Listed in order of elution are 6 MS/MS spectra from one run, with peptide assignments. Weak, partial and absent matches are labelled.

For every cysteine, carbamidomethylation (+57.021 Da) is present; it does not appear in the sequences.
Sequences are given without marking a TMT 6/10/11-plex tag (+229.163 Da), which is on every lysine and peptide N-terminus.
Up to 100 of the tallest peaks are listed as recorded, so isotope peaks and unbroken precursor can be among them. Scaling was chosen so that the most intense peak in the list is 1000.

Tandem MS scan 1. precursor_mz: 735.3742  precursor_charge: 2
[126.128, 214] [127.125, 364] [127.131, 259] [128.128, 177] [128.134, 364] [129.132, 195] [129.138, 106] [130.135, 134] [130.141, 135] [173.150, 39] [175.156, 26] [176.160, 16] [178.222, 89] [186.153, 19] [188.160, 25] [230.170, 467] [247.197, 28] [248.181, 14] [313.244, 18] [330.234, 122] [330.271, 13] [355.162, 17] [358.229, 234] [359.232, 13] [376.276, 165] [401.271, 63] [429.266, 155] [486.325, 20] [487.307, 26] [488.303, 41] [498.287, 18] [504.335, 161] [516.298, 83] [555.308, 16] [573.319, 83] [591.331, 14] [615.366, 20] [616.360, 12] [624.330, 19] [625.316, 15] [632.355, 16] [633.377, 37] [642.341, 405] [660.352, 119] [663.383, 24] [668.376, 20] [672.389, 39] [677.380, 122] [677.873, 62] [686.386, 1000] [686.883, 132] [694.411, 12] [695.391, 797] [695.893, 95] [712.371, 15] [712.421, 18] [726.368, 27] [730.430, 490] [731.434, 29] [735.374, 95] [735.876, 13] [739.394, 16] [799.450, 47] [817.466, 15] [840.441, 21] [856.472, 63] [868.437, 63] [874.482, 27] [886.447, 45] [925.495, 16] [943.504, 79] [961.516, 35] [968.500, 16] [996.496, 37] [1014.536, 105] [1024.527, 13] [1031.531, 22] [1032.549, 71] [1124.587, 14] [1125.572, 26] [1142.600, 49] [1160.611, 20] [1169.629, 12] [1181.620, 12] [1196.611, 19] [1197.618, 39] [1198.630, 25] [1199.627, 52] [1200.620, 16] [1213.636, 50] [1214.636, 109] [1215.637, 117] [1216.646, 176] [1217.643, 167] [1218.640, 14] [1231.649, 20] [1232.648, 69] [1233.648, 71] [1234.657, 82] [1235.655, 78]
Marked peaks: y1 (376.276), y2 (504.335), y3 (633.377), y4 (730.430), b1 (358.229), b2 (429.266), b3 (516.298), b4 (573.319), y2-H2O (486.325), y2-NH3 (487.307), y3-H2O (615.366), y4-H2O (712.421), y5-H3PO4 (799.450), y6-H3PO4 (856.472), y7-H3PO4 (943.504), y8-H3PO4 (1014.536), b3-H2O (498.287), b4-H2O (555.308), b5-H3PO4 (642.341), b6-H3PO4 (739.394), b7-H3PO4 (868.437), b8-H3PO4 (996.496), a1 (330.234), a2 (401.271), a3 (488.303), prec-H3PO4(2+) (686.386), prec-H2O(2+) (726.368), prec(2+) (735.374), int. PEQ (355.162), cleaved tag (230.170), reporter (126.128), reporter (127.125), reporter (127.131), reporter (128.128), reporter (128.134), reporter (129.132), reporter (129.138), reporter (130.135), reporter (130.141), b1 iso1 (359.232), prec-H3PO4(2+) iso1 (686.883), y4 iso1 (731.434), prec(2+) iso1 (735.876)
Hits:
#1 QASGS[+79.9663]PEQK	99%
Elemental formula: C53[13C]8H103N14[15N]2O23P; Matched intensity: 66%; Neutral mass: 1468.734 Da

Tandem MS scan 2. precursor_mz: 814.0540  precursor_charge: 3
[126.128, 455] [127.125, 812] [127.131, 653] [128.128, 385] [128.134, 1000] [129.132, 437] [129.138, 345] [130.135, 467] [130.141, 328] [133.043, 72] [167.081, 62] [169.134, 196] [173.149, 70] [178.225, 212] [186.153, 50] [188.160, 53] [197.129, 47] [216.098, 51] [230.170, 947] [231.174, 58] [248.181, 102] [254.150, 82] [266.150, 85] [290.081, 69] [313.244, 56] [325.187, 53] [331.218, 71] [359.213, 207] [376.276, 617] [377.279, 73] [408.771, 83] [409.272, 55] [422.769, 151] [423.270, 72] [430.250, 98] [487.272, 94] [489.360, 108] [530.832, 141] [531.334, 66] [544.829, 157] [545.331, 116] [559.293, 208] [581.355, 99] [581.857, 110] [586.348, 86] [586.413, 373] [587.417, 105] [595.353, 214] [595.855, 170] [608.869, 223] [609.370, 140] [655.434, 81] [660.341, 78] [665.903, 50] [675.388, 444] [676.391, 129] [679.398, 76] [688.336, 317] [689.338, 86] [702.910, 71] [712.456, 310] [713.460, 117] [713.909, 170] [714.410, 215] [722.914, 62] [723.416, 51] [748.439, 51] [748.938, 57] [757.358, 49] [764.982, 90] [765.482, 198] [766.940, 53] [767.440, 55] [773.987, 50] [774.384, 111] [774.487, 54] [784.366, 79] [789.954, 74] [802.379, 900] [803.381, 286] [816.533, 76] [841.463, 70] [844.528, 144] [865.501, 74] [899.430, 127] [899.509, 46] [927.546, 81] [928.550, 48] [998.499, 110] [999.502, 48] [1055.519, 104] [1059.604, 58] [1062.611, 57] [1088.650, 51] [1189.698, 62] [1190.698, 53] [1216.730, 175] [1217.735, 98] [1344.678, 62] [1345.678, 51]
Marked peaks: y1 (376.276), y2 (489.360), y3 (586.413), b1 (359.213), b2 (430.250), b3 (559.293), b4 (688.336), b5 (802.379), b6 (899.430), b7 (998.499), b8 (1055.519), y4-H3PO4 (655.434), y5-H3PO4 (712.456), y7-H3PO4 (927.546), y11-H3PO4 (1344.678), b5-H2O (784.366), a1 (331.218), a4 (660.341), a5 (774.384), int. PVG (254.150), int. PVGA (325.187), imm C(cam) (133.043), cleaved tag (230.170), reporter (126.128), reporter (127.125), reporter (127.131), reporter (128.128), reporter (128.134), reporter (129.132), reporter (129.138), reporter (130.135), reporter (130.141), cleaved tag iso1 (231.174), y1 iso1 (377.279), y3 iso1 (587.417), b4 iso1 (689.338), y5-H3PO4 iso1 (713.460), b5 iso1 (803.381), y7-H3PO4 iso1 (928.550), b7 iso1 (999.502), y11-H3PO4 iso1 (1345.678)
Hits:
#1 EAEENPVGACESQGS[+79.9663]PLK	99%
Elemental formula: C93[13C]8H165N24[15N]2O39PS; Matched intensity: 65%; Neutral mass: 2439.140 Da

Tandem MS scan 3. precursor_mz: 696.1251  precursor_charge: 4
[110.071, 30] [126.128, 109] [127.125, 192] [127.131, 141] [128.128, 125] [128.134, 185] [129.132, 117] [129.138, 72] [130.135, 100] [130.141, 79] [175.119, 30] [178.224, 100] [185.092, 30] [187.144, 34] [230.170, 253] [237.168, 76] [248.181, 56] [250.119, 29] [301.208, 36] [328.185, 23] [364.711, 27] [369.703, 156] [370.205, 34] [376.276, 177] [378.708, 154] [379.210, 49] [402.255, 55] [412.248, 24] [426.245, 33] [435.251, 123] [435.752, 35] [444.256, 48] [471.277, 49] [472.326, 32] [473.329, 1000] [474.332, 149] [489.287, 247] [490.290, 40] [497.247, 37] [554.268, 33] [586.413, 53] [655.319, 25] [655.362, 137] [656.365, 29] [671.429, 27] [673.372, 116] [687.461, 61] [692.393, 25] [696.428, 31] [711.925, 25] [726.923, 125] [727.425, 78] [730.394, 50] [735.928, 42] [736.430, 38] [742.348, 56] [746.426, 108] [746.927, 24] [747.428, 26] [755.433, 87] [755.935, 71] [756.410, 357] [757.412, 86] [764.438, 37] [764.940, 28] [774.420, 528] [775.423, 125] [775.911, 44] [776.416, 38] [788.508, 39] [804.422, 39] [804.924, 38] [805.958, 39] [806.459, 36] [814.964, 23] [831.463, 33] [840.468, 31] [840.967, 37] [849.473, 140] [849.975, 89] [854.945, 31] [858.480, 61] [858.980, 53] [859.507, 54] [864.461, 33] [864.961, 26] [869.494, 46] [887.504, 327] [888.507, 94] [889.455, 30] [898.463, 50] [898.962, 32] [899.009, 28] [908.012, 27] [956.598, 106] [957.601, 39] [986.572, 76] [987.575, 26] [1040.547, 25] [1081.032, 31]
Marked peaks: y1 (376.276), y2 (473.329), y2(2+) (237.168), y3 (586.413), y4 (687.461), y5 (788.508), y7 (956.598), y12(2+) (775.911), y13(2+) (804.422), y14(2+) (854.945), y15(2+) (898.463), b1 (301.208), b2 (402.255), b3 (489.287), b5 (673.372), b6 (774.420), b7 (887.504), b8 (986.572), y12-H3PO4(2+) (726.923), y13-H3PO4(2+) (755.433), y14-H3PO4(2+) (805.958), y15-H3PO4(2+) (849.473), y15-H2O(2+) (889.455), y16-H3PO4(2+) (899.009), b3-H2O (471.277), b5-H2O (655.362), b6-H2O (756.410), b7-H2O (869.494), b16-H3PO4(2+) (864.461), a6 (746.426), a7 (859.507), int. SP (185.092), cleaved tag (230.170), reporter (126.128), reporter (127.125), reporter (127.131), reporter (128.128), reporter (128.134), reporter (129.132), reporter (129.138), reporter (130.135), reporter (130.141), y2 iso1 (474.332), b3 iso1 (490.290), b5-H2O iso1 (656.365), y12-H3PO4(2+) iso1 (727.425), a6 iso1 (747.428), y13-H3PO4(2+) iso1 (755.935), b6-H2O iso1 (757.412), b6 iso1 (775.423), y12(2+) iso1 (776.416), y13(2+) iso1 (804.924), y14-H3PO4(2+) iso1 (806.459), y15-H3PO4(2+) iso1 (849.975), b16-H3PO4(2+) iso1 (864.961), b7 iso1 (888.507), y15(2+) iso1 (898.962), y7 iso1 (957.601), b8 iso1 (987.575)
Hits:
#1 ATSPSTLVSTGPSSRS[+79.9663]PATTLPK	70%
#2 ATSPSTLVSTGPS[+79.9663]SRSPATTLPK	15%
#3 ATSPSTLVSTGPSS[+79.9663]RSPATTLPK	10%
Neutral mass: 2780.471 Da

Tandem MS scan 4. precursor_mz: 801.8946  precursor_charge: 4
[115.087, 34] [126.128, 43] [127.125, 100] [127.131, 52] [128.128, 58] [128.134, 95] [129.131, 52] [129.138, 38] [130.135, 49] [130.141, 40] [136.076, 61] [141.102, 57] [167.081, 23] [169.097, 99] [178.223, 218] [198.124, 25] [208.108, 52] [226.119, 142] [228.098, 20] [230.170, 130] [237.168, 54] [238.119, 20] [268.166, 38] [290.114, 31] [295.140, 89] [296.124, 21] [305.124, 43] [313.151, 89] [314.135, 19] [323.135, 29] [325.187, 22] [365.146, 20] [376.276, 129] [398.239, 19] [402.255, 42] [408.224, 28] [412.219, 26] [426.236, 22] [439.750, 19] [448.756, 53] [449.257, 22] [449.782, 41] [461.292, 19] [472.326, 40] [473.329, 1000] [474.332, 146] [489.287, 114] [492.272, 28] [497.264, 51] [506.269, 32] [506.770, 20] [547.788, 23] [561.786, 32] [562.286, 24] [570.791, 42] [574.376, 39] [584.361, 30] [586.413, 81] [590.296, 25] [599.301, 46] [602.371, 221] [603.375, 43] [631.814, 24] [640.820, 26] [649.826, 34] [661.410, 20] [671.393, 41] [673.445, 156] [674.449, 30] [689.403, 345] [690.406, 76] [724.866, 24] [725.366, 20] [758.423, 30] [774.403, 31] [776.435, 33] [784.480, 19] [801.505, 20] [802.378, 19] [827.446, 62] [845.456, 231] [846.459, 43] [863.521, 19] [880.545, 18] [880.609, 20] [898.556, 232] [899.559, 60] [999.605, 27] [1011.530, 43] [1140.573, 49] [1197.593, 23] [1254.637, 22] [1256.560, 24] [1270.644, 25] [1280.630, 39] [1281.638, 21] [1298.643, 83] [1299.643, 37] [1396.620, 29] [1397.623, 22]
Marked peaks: y1 (376.276), y2 (473.329), y2(2+) (237.168), y3 (586.413), y4 (673.445), y6 (898.556), y6(2+) (449.782), y7 (999.605), b2 (402.255), b3 (489.287), b4 (602.371), b5 (689.403), b6 (776.435), b10 (1256.560), y5-NH3 (784.480), y6-H2O (880.545), b4-H2O (584.361), b5-H2O (671.393), b6-H2O (758.423), b7-H3PO4 (845.456), b12-H2O (1396.620), a3 (461.292), a4 (574.376), a5 (661.410), int. PA-CO (141.102), int. PA (169.097), int. PQ-CO (198.124), int. PQ (226.119), int. PAV (268.166), int. PQS-H2O (295.140), int. PSE-H2O (296.124), int. PQS (313.151), int. PSE (314.135), int. PAVG (325.187), int. GSYG (365.146), int. PAVGS (412.219), int. PQSL (426.236), imm Y (136.076), cleaved tag (230.170), reporter (126.128), reporter (127.125), reporter (127.131), reporter (128.128), reporter (128.134), reporter (129.131), reporter (129.138), reporter (130.135), reporter (130.141), y2 iso1 (474.332), b4 iso1 (603.375), y4 iso1 (674.449), b5 iso1 (690.406), b7-H3PO4 iso1 (846.459), y6 iso1 (899.559), b12-H2O iso1 (1397.623)
Hits:
#1 TASISSS[+79.9663]PSEGTPAVGSYGCTPQSLPK	95%
Elemental formula: C128[13C]8H221N32[15N]2O50PS; Matched intensity: 75%; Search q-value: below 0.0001; Neutral mass: 3203.549 Da

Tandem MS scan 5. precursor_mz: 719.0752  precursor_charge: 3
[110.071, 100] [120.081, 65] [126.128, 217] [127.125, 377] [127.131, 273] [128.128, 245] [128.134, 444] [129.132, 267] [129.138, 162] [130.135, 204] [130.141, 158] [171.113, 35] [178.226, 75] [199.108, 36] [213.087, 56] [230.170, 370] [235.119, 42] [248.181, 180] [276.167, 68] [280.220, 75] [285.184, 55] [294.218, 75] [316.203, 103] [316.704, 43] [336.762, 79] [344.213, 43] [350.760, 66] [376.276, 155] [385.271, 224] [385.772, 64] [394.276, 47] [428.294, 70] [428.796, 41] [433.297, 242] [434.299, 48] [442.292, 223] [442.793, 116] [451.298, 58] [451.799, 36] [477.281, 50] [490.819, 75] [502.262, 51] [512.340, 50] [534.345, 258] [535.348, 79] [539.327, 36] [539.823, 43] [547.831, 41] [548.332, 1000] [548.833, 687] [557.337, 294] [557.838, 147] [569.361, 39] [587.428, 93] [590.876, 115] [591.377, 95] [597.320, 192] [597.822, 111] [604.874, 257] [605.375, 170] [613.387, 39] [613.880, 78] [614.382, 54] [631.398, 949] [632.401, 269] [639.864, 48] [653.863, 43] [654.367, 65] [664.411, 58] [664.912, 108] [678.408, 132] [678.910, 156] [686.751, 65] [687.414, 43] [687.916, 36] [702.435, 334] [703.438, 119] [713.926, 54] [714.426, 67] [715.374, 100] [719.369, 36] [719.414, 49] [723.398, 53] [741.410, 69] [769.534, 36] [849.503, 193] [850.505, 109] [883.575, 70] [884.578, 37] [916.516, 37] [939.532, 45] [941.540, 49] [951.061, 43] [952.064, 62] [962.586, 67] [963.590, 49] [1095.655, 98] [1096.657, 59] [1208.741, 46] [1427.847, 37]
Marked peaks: y1 (376.276), y2 (433.297), y3 (534.345), y4 (631.398), y4(2+) (316.203), y5 (702.435), y6 (849.503), y7 (962.586), b1 (587.428), b1(2+) (294.218), b2(2+) (350.760), b6(2+) (597.320), b7(2+) (653.863), y4-H2O (613.387), b3-H3PO4 (769.534), b3-H3PO4(2+) (385.271), b4-H3PO4 (883.575), b4-H3PO4(2+) (442.292), b5-H3PO4(2+) (490.819), b6-H3PO4 (1095.655), b6-H3PO4(2+) (548.332), b7-H3PO4 (1208.741), b7-H3PO4(2+) (604.874), b8-H3PO4(2+) (678.408), b9-H3PO4(2+) (713.926), int. PT-CO (171.113), int. PT (199.108), int. PD (213.087), imm F (120.081), cleaved tag (230.170), reporter (126.128), reporter (127.125), reporter (127.131), reporter (128.128), reporter (128.134), reporter (129.132), reporter (129.138), reporter (130.135), reporter (130.141), y4(2+) iso1 (316.704), b3-H3PO4(2+) iso1 (385.772), y2 iso1 (434.299), b4-H3PO4(2+) iso1 (442.793), y3 iso1 (535.348), b6-H3PO4(2+) iso1 (548.833), b6(2+) iso1 (597.822), b7-H3PO4(2+) iso1 (605.375), y4 iso1 (632.401), b7(2+) iso1 (654.367), b8-H3PO4(2+) iso1 (678.910), y5 iso1 (703.438), b9-H3PO4(2+) iso1 (714.426), y6 iso1 (850.505), b4-H3PO4 iso1 (884.578), y7 iso1 (963.590), b6-H3PO4 iso1 (1096.657)
Hits:
#1 KLS[+79.9663]NPDIFAPTGK	99%
Elemental formula: C87[13C]12H163N19[15N]3O28P; Matched intensity: 77%; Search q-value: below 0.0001; Neutral mass: 2154.204 Da

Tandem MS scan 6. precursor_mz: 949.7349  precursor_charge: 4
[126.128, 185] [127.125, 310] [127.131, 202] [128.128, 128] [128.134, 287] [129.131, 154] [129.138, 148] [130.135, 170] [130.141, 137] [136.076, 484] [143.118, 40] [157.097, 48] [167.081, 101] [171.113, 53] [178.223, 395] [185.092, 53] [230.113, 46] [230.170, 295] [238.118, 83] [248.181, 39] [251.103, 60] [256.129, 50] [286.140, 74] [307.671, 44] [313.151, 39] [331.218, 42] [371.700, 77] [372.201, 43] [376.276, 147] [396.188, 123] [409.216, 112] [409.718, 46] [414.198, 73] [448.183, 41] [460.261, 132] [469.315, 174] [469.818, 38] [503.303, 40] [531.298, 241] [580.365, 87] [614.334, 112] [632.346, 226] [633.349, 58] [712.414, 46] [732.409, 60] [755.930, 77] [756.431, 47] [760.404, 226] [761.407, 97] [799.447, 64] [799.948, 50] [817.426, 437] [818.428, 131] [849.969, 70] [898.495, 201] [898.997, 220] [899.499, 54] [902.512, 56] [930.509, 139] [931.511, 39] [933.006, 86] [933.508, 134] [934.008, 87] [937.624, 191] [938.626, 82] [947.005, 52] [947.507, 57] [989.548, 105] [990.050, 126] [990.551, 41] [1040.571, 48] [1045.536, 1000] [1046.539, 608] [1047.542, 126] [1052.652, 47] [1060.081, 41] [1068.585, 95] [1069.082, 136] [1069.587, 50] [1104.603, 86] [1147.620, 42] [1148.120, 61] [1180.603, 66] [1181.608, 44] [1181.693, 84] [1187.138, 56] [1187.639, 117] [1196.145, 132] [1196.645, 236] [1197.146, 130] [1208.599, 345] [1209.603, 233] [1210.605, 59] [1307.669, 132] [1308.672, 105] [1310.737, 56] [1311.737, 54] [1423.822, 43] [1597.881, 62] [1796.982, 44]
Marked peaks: y1 (376.276), y3 (580.365), y4 (937.624), y4(2+) (469.315), y5 (1052.652), y6 (1181.693), y7 (1310.737), y8 (1423.822), y8(2+) (712.414), y9(2+) (755.930), y10 (1597.881), y10(2+) (799.447), y11(2+) (849.969), y12(2+) (898.495), b1 (331.218), b2 (460.261), b3 (531.298), b4 (632.346), b5 (760.404), b6 (817.426), b7 (930.509), b8 (1045.536), b9 (1208.599), b10 (1307.669), y13-H3PO4(2+) (933.006), y14-H3PO4(2+) (989.548), y16-H3PO4(2+) (1068.585), y18-H3PO4(2+) (1147.620), y19-H3PO4(2+) (1196.145), b4-H2O (614.334), a3 (503.303), a5 (732.409), a7 (902.512), a9 (1180.603), int. GL-CO (143.118), int. PS-CO (157.097), int. PS-H2O (167.081), int. GL (171.113), int. PS (185.092), int. TQ (230.113), int. PSA-H2O (238.118), int. PSA (256.129), int. GLD (286.140), int. PSAG (313.151), int. QGLD (414.198), imm Y (136.076), cleaved tag (230.170), reporter (126.128), reporter (127.125), reporter (127.131), reporter (128.128), reporter (128.134), reporter (129.131), reporter (129.138), reporter (130.135), reporter (130.141), y4(2+) iso1 (469.818), b4 iso1 (633.349), y9(2+) iso1 (756.431), b5 iso1 (761.407), y10(2+) iso1 (799.948), b6 iso1 (818.428), y12(2+) iso1 (898.997), y12(2+) iso2 (899.499), b7 iso1 (931.511), y13-H3PO4(2+) iso1 (933.508), y13-H3PO4(2+) iso2 (934.008), y4 iso1 (938.626), y14-H3PO4(2+) iso1 (990.050), y14-H3PO4(2+) iso2 (990.551), b8 iso1 (1046.539), b8 iso2 (1047.542), y16-H3PO4(2+) iso1 (1069.082), y16-H3PO4(2+) iso2 (1069.587), y18-H3PO4(2+) iso1 (1148.120), a9 iso1 (1181.608), y19-H3PO4(2+) iso1 (1196.645), y19-H3PO4(2+) iso2 (1197.146), b9 iso1 (1209.603), b9 iso2 (1210.605), b10 iso1 (1308.672), y7 iso1 (1311.737)
Hits:
#1 TEATQGLDYVPSAGTIS[+79.9663]PTSSLEEDKGFK	99%
Elemental formula: C155[13C]12H267N35[15N]3O59P; Matched intensity: 88%; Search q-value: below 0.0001; Neutral mass: 3794.910 Da

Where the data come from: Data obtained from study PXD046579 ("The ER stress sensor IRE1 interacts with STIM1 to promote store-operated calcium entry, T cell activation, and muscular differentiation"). Sample from Mus musculus. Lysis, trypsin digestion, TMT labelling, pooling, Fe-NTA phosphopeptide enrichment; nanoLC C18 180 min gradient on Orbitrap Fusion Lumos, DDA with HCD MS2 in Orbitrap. The sample: strain: mouse embryonic fibroblasts; material: cells; medium: 25 mM glucose medium; extract: Fe-NTA phosphopeptide enrichment; mixed genotypes: IRE1 knockout and IRE1 knockout with IRE1-HA re-expression. Protein digestion was performed with trypsin. Data were collected with HCD fragmentation on Orbitrap Fusion Lumos.